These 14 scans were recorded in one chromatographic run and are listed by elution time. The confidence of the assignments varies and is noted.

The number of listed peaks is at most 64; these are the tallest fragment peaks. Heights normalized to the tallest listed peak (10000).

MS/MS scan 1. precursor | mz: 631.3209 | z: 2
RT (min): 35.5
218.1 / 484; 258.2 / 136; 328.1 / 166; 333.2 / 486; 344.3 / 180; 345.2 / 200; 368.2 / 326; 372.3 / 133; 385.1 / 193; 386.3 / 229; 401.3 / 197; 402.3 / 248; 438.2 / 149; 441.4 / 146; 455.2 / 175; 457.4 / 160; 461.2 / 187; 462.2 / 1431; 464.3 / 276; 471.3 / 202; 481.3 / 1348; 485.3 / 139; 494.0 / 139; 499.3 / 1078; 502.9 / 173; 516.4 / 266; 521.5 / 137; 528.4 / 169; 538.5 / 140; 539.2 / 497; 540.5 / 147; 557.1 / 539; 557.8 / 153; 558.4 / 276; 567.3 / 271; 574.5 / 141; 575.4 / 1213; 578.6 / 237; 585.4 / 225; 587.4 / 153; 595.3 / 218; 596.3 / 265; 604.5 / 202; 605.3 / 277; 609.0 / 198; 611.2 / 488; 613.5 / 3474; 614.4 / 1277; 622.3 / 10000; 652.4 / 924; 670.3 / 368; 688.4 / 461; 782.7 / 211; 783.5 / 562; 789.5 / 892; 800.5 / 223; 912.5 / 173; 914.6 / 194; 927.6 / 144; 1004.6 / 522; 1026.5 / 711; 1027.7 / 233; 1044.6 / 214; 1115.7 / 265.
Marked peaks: 218.1 is y2 +AK; 333.2 is y3 +N(+0.98); 462.2 is y4 +E; 575.4 is y5 +I; 688.4 is y6 +L; 789.5 is y7 +T; 1004.6 is y9 +SQ; 567.3 is y10^2 +E; 345.2 is b3 +QES; 800.5 is b7; 1044.6 is b9 +EN(+0.98); 783.5 is b7-NH3; 1026.5 is b9-H2O; 622.3 is p-H2O^2; 1027.7 is b9-H2O iso1
Plausible peptides:
1. QESQTLIEN(+0.98)AK, 0.90
PTMs: deamidation on N9 | Molecular formula: C52H88N14O22 | Monoisotopic mass: 1260.6198 Da | Error: +5.9 ppm | Bond coverage: 9 of 10 | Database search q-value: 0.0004 | Protein: ATP synthase subunit b (atpF, P37814) | Residues: 80-90

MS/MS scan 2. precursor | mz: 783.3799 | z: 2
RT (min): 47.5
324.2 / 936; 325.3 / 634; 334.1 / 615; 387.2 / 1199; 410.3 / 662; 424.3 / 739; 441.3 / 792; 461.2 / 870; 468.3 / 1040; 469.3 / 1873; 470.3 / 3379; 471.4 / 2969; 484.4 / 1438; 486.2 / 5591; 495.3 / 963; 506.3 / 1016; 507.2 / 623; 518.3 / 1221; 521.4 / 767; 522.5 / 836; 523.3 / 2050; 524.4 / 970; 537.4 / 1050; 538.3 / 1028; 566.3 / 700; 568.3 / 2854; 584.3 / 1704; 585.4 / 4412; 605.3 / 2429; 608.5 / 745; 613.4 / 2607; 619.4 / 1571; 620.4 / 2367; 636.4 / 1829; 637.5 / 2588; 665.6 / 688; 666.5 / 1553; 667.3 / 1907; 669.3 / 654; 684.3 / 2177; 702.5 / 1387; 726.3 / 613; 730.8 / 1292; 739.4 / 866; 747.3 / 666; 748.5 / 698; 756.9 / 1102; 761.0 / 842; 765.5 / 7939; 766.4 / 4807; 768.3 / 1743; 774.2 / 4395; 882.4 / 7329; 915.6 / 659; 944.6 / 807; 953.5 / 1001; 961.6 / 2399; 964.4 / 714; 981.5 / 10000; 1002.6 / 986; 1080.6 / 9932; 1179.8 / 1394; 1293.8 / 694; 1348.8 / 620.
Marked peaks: 461.2 is y4; 518.3 is y5 +G; 605.3 is y6 +S; 768.3 is y7 +Y; 882.4 is y8 +N; 981.5 is y9 +V; 1080.6 is y10 +V; 1179.8 is y11 +V; 1293.8 is y12 +N; 387.2 is b4; 486.2 is b5 +V; 585.4 is b6 +V; 684.3 is b7 +V; 961.6 is b9 +NY; 1348.8 is b13; 964.4 is y9-NH3; 702.5 is y14-H2O^2; 468.3 is b5-H2O; 469.3 is b5-NH3; 568.3 is b6-NH3; 667.3 is b7-NH3; 774.2 is p-H2O^2
Plausible peptides:
1. (+57.02)-SGANVVVNYSGNEAK, 0.45

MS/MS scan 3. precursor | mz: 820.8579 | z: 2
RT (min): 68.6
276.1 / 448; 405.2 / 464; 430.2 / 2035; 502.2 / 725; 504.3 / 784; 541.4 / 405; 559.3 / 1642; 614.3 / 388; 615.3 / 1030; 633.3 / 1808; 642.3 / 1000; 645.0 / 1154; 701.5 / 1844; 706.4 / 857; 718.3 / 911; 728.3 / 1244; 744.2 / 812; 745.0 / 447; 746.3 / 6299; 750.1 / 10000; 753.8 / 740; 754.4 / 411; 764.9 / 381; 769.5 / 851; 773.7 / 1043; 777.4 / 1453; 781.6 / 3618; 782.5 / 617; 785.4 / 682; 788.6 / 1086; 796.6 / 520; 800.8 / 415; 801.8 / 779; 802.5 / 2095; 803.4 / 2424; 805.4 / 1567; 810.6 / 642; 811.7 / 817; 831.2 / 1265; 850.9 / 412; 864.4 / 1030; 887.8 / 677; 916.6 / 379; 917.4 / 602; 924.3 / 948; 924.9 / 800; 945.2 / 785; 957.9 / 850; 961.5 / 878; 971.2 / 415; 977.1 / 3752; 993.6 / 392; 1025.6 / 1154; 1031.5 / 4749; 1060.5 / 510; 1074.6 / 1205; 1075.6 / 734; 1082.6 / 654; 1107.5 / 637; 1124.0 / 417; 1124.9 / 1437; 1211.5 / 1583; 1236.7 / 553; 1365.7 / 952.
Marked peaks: 430.2 is y4; 559.3 is y5 +E; 706.4 is y6 +F; 864.4 is y8 +SA; 993.6 is y9 +E; 1107.5 is y10 +N; 1236.7 is y11 +E; 1365.7 is y12 +E; 405.2 is b3 +(+57.02)-FAE; 1211.5 is b10; 541.4 is y5-H2O; 917.4 is b8-H2O; 777.4 is b6 or y7; 811.7 is p-H2O^2
Plausible peptides:
1. (+57.02)-FAEENESAFEPGEK, 0.35

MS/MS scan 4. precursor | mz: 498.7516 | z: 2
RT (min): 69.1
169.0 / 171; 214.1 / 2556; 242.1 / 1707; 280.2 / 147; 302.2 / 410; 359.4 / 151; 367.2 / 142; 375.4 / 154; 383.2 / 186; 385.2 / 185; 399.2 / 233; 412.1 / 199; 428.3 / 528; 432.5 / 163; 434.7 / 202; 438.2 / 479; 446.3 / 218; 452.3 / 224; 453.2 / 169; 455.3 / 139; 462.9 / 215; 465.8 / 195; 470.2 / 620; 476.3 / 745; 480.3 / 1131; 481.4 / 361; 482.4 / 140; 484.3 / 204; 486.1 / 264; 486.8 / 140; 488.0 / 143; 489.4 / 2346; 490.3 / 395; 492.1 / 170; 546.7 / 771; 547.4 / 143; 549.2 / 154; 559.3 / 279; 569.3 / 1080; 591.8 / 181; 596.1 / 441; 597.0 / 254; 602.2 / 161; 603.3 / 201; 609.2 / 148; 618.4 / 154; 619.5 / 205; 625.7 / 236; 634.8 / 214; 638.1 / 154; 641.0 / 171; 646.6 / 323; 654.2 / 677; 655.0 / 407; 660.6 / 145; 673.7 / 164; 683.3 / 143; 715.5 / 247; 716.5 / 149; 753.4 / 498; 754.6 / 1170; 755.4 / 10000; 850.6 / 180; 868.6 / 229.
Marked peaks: 438.2 is y3 +YQK; 569.3 is y4 +M; 755.4 is y5 +W; 868.6 is y6 +L; 242.1 is b2 +(+57.02)-AL; 428.3 is b3 +W; 559.3 is b4 +M; 214.1 is a2
Plausible peptides:
1. (+57.02)-ALWMYQK, 0.85
PTMs: carbamidomethylation on the N-terminus | Molecular formula: C47H69N11O11S | Monoisotopic mass: 995.4899 Da | Error: -1.2 ppm | Bond coverage: 4 of 6 | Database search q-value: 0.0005 | Protein: Acetoin:2,6-dichlorophenolindophenol oxidoreductase subunit alpha (acoA, O31404) | Residues: 16-22

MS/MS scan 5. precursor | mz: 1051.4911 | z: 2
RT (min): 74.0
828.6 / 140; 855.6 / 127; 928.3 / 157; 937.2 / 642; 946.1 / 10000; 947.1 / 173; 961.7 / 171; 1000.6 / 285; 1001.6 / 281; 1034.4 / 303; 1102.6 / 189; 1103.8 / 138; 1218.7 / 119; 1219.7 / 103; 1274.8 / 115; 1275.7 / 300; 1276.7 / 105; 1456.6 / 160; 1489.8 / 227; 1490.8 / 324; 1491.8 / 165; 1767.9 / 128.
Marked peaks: 1000.6 is y11; 1489.8 is y16; 828.6 is b8; 1102.6 is b11 +GGC(+57.02); 1103.8 is b11 iso1
Plausible peptides:
1. VIPGFVSQGGC(+57.02)PHGTGTGGPGY, 0.60

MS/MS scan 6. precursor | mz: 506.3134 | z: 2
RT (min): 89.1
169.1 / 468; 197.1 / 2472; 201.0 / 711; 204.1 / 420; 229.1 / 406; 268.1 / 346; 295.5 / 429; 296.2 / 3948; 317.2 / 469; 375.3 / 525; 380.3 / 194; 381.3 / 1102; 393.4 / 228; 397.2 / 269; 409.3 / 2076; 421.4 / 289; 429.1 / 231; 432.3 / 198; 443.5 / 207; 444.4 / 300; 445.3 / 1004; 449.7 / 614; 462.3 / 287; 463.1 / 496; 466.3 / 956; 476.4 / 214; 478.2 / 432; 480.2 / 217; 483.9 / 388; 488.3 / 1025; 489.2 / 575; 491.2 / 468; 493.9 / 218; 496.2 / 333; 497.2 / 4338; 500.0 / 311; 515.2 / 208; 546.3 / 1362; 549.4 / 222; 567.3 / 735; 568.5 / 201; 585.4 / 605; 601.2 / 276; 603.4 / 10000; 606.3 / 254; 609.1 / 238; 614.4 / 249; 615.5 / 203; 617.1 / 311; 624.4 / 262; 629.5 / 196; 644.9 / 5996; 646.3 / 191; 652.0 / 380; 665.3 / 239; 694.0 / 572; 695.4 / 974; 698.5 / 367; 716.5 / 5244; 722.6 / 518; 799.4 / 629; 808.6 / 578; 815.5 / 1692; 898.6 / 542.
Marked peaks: no ion series assigned
Plausible peptides: not identified

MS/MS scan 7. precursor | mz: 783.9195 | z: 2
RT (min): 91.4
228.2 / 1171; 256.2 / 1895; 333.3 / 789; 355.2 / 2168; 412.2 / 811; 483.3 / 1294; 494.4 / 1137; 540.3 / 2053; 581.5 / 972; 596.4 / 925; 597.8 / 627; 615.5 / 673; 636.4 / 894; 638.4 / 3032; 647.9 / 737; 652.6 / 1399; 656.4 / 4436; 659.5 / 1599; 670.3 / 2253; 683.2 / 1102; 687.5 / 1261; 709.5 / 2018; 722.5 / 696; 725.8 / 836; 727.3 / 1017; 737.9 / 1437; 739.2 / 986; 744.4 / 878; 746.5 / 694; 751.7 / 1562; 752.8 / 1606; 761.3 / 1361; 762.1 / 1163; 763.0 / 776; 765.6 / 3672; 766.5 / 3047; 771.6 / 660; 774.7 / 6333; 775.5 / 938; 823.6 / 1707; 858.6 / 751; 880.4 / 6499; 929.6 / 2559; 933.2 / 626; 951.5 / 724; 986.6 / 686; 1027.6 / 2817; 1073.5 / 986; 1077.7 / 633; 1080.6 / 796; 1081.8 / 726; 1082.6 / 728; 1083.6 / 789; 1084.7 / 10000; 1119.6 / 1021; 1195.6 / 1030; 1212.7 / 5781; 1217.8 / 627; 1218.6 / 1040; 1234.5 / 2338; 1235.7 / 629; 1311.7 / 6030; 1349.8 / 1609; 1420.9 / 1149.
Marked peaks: 494.4 is y4; 581.5 is y5 +S; 638.4 is y6 +G; 709.5 is y7 +A; 823.6 is y8 +N; 412.2 is y8^2; 880.4 is y9 +G; 1027.6 is y10 +F; 1084.7 is y11 +G; 1212.7 is y12 +Q; 1311.7 is y13 +V; 656.4 is y13^2; 256.2 is b2 +(+57.02)-VV; 483.3 is b4 +VQ; 540.3 is b5 +G; 687.5 is b6 +F; 744.4 is b7 +G; 858.6 is b8 +N; 929.6 is b9 +A; 986.6 is b10 +G; 1073.5 is b11 +S; 1349.8 is b13 +YL; 1420.9 is b14 +A; 1195.6 is y12-NH3; 597.8 is y12-H2O^2; 670.3 is b6-NH3; 727.3 is b7-NH3; 1218.6 is b12-H2O; 228.2 is a2; 659.5 is a6; 355.2 is b3 or y7^2; 774.7 is p-H2O^2
Plausible peptides:
1. (+57.02)-VVVQGFGNAGSYLAK, 0.70

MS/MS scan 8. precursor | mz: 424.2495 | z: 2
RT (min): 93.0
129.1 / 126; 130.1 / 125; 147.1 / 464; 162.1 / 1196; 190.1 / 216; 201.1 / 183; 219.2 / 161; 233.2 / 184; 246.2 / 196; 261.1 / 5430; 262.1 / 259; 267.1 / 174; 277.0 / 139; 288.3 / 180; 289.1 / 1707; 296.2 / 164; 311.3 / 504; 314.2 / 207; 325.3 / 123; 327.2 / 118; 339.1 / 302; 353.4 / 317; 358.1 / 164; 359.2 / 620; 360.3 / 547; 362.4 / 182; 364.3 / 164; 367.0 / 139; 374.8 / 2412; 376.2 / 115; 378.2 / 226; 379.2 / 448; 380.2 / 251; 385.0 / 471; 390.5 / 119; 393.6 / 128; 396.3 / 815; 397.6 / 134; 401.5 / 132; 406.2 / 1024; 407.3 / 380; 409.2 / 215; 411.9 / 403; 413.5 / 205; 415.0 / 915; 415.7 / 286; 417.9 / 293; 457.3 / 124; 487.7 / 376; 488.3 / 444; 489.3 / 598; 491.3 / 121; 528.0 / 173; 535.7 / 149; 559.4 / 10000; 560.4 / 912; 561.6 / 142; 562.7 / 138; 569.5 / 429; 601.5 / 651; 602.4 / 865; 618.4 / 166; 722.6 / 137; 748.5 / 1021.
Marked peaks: 147.1 is y1 +K; 359.2 is y3 +LV; 488.3 is y4 +E; 559.4 is y5 +A; 289.1 is b2 +(+26.02)-VY; 489.3 is b4 +AE; 602.4 is b5 +L; 261.1 is a2; 415.0 is p-H2O^2; 560.4 is y5 iso1
Plausible peptides:
1. (+26.02)-VYAELVK, 0.55

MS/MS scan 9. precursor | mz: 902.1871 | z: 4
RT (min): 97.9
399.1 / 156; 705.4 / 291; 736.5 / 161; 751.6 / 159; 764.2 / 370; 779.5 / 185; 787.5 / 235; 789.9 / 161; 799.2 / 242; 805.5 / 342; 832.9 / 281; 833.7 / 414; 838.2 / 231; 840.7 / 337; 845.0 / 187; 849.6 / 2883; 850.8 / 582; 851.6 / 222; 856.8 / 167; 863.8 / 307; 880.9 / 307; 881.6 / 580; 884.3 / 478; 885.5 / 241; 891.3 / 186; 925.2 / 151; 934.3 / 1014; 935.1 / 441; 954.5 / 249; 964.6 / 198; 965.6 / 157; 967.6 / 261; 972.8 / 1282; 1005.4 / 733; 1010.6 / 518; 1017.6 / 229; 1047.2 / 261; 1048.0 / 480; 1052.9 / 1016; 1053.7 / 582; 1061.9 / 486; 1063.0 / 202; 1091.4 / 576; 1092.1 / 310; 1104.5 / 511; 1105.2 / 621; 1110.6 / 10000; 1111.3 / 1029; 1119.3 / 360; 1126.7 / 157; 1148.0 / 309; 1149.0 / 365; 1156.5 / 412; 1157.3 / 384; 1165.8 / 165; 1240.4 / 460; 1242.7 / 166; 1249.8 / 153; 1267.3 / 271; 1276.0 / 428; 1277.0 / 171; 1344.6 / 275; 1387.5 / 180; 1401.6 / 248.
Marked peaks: 705.4 is y7; 1017.6 is y10 +IAQ; 881.6 is y16^2; 1005.4 is y18^2 +TF; 1061.9 is y19^2 +L; 1276.0 is y24^2; 1344.6 is y25^2 +H; 934.3 is y26^3 +I; 972.8 is y27^3 +D; 805.5 is b7; 849.6 is b16^2; 1052.9 is y19-H2O^2; 1110.6 is y31^3 or y20-H2O^2
Plausible peptides:
1. YLGDQIDIHAGGQDLTFPHHEN(+0.98)EIAQSEALTGK, 0.70
2. YLGDQIDIHAGGQDLTFPHHENEIAQSEALTGK at M+1, 0.15
3. YLGDQIDIHAGGQ(+0.98)DLTFPHHENEIAQSEALTGK, 0.05
Protein: Cysteine--tRNA ligase (cysS, Q06752) | Residues: 216-248

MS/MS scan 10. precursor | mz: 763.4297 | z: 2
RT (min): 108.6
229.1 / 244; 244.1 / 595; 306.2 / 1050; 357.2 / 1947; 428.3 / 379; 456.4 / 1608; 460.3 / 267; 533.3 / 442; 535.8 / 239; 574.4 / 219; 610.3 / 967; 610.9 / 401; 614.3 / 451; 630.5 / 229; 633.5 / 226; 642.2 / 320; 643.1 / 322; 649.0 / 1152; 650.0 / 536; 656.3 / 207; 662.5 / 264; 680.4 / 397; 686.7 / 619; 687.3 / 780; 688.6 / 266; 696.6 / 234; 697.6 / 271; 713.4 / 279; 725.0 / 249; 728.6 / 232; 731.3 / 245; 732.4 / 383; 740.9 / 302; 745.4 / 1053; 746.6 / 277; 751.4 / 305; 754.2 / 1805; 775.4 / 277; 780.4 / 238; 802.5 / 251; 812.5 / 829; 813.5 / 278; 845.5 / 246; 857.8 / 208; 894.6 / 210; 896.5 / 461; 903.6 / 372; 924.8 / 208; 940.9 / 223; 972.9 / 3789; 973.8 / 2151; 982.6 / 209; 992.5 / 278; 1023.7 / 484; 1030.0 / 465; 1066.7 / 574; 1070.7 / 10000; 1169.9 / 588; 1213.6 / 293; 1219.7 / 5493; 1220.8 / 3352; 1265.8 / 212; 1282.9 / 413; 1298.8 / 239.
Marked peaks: 630.5 is y6; 1070.7 is y10; 1169.9 is y11 +V; 1282.9 is y12 +L; 244.1 is b2 +(+57.02)-GE; 357.2 is b3 +L; 456.4 is b4 +V; 896.5 is b8; 1265.8 is y12-NH3; 428.3 is a4; 754.2 is p-H2O^2
Plausible peptides:
1. (+57.02)-GELVPDEVTIGIVK, 0.35

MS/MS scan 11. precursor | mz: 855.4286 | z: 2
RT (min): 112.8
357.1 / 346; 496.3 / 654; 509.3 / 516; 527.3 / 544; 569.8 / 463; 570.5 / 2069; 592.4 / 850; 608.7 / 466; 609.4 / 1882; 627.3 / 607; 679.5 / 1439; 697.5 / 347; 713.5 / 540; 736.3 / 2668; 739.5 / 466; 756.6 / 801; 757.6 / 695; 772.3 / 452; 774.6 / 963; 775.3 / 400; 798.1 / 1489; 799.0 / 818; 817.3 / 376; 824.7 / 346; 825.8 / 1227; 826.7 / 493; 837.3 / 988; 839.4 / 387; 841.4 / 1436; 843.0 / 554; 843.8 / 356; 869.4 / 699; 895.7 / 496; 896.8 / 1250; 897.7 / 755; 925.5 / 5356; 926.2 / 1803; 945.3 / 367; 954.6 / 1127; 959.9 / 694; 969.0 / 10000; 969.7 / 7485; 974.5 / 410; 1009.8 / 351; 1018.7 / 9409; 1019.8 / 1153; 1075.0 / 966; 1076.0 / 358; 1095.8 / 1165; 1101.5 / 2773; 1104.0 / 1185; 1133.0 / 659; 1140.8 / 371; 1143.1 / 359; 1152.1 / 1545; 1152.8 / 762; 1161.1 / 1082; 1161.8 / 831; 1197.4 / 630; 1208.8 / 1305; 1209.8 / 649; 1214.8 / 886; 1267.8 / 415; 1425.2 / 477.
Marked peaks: 841.4 is y8; 954.6 is y9 +I; 1101.5 is y10 +F; 1214.8 is y11 +I; 496.3 is b5; 609.4 is b6 +I; 756.6 is b7 +F; 869.4 is b8 +I; 1267.8 is b12; 592.4 is b6-NH3; 739.5 is b7-NH3
Plausible peptides:
1. GNPQVIFIGNNISSSY, 0.85
PTMs: none | Molecular formula: C76H116N20O25 | Monoisotopic mass: 1708.8420 Da | Error: +0.3 ppm | Bond coverage: 5 of 15 | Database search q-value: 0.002 | Protein: Glucose-6-phosphate isomerase (pgi, P80860) | Residues: 109-124

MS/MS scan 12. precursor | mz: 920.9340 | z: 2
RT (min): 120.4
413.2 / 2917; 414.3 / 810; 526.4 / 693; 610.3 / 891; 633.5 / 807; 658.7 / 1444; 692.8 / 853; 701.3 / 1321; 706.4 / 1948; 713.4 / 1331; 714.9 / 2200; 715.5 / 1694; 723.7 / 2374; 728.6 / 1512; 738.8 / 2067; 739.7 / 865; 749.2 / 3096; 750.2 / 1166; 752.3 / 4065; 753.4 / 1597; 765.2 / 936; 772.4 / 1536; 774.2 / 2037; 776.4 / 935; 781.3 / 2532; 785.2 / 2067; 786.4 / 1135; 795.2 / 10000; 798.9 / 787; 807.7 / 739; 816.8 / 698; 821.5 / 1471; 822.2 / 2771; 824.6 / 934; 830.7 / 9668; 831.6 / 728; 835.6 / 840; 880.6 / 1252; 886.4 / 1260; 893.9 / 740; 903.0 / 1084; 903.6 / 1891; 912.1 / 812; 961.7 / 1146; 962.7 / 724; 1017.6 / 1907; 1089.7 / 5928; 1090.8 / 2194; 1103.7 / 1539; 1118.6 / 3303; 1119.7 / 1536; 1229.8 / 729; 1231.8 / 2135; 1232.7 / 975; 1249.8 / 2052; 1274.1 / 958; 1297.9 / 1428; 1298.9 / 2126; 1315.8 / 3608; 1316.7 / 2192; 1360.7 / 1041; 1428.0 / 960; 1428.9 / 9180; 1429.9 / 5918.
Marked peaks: 413.2 is y3 +C(+57.02)AY; 526.4 is y4 +L; 752.3 is y6 +PE; 880.6 is y7 +Q; 1017.6 is y8 +H; 1118.6 is y9 +T; 1231.8 is y10 +I; 1360.7 is y11 +E; 610.3 is b5; 723.7 is b6 +I; 824.6 is b7 +T; 961.7 is b8 +H; 1089.7 is b9 +Q; 1315.8 is b11 +PE; 658.7 is b11^2; 1428.9 is b12 +L; 795.2 is b13^2 +C(+57.02); 1297.9 is b11-H2O; 1298.9 is b11-NH3; 830.7 is b14^2 or y14-H2O^2; 912.1 is p-H2O^2; 414.3 is y3 iso1; 753.4 is y6 iso1; 962.7 is b8 iso1; 1090.8 is b9 iso1; 1119.7 is y9 iso1; 1232.7 is y10 iso1; 1316.7 is b11 iso1; 1429.9 is b12 iso1
Plausible peptides:
1. YGLFEITHQPELC(+57.02)AY, 0.99
PTMs: carbamidomethylation on C13 | Molecular formula: C85H121N19O25S | Monoisotopic mass: 1839.8502 Da | Error: +1.8 ppm | Bond coverage: 9 of 14 | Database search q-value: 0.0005 | Protein: Uroporphyrinogen decarboxylase (hemE, P32395) | Residues: 45-59

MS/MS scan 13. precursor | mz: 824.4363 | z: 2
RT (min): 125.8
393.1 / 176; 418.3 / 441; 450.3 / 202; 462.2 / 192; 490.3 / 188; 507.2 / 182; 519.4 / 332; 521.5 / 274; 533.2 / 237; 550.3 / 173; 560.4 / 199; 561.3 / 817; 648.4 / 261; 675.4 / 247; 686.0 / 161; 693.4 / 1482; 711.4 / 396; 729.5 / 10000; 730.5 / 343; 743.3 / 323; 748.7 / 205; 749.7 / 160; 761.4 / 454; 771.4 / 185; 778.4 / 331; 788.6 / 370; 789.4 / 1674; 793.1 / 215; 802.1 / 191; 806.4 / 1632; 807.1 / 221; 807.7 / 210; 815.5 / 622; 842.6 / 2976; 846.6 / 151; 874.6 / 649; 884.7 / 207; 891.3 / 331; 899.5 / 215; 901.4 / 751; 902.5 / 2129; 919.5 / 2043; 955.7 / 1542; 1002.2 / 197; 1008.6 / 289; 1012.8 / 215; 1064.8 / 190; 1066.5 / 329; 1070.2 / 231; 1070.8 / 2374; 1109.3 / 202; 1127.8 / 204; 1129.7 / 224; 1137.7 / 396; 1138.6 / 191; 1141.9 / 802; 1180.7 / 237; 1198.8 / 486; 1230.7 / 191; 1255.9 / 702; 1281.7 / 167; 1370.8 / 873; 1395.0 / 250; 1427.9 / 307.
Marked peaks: 418.3 is y4; 519.4 is y5 +T; 729.5 is y7 +PL; 842.6 is y8 +L; 955.7 is y9 +L; 1070.8 is y10 +D; 1141.9 is y11 +A; 1198.8 is y12 +G; 1255.9 is y13 +G; 1370.8 is y14 +D; 1427.9 is y15 +G; 450.3 is b4; 507.2 is b5 +G; 693.4 is b7 +AD; 806.4 is b8 +L; 919.5 is b9 +L; 1129.7 is b11 +PL; 1230.7 is b12 +T; 1180.7 is y12-H2O; 561.3 is b6-NH3; 675.4 is b7-H2O; 789.4 is b8-NH3; 902.5 is b9-NH3; 778.4 is a8; 815.5 is p-H2O^2; 730.5 is y7 iso1
Plausible peptides:
1. (+57.02)-YGDGGADLLPLTGLTK, 0.60

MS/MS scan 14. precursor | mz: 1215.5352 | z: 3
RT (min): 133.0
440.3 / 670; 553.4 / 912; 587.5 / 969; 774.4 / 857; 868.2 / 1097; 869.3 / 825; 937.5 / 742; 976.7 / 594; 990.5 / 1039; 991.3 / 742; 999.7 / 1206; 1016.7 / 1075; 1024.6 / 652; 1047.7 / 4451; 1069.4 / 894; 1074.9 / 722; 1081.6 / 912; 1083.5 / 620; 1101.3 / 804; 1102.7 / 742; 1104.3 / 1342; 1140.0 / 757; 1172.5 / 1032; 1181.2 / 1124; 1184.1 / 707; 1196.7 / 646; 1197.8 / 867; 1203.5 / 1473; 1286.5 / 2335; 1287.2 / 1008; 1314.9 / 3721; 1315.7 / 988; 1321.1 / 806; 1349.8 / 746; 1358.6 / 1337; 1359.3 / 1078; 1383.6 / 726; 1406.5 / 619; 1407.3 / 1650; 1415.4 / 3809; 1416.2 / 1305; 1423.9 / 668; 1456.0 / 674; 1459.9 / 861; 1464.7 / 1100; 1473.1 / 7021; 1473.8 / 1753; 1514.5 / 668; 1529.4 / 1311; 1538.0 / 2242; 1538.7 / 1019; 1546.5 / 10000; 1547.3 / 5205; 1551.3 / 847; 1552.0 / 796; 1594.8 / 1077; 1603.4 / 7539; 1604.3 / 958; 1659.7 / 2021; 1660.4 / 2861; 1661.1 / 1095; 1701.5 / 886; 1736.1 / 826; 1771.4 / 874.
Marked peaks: 774.4 is y5; 937.5 is y6 +Y; 1024.6 is y7 +S; 1081.6 is y8 +G; 990.5 is y16^2; 1047.7 is y17^2 +N(+0.98); 1104.3 is y18^2 +I; 1286.5 is y21^2 +FGC(+57.02); 1314.9 is y22^2 +G; 1358.6 is y23^2 +S; 1415.4 is y24^2 +N; 1473.1 is y25^2 +D; 1546.5 is y26^2 +F; 1603.4 is y27^2 +L; 1069.4 is y27^3; 1659.7 is y28^2 +L; 1140.0 is y29^3 +V; 440.3 is b4; 553.4 is b5 +L; 1016.7 is b9; 1736.1 is b30^2; 1406.5 is y24-H2O^2; 1203.5 is b11-NH3
Plausible peptides:
1. INVLLFDNSGFGC(+57.02)IN(+0.98)NLQM(+15.99)DHGSGSYYC(+57.02)EFR, 0.65
2. INVLLFDNSGFGC(+57.02)INN(+0.98)LQM(+15.99)DHGSGSYYC(+57.02)EFR, 0.20
3. INVLLFDNSGFGC(+57.02)INNLQ(+0.98)M(+15.99)DHGSGSYYC(+57.02)EFR, 0.05
Protein: 3D-(3,5/4)-trihydroxycyclohexane-1,2-dione hydrolase (iolD, P42415) | Residues: 513-543

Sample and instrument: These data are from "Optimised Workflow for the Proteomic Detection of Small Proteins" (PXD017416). Organism of origin: Bacillus subtilis subsp. subtilis str. 168. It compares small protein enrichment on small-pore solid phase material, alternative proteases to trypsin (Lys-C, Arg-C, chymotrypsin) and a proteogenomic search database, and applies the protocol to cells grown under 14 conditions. Sample details: strain: 168 trp+; material: cells; extract: trypsin digest; method: LTQ Orbitrap Elite, CID. Digest: trypsin. Fragmentation | CID. Expect fragment mass errors of up to 0.5 m/z.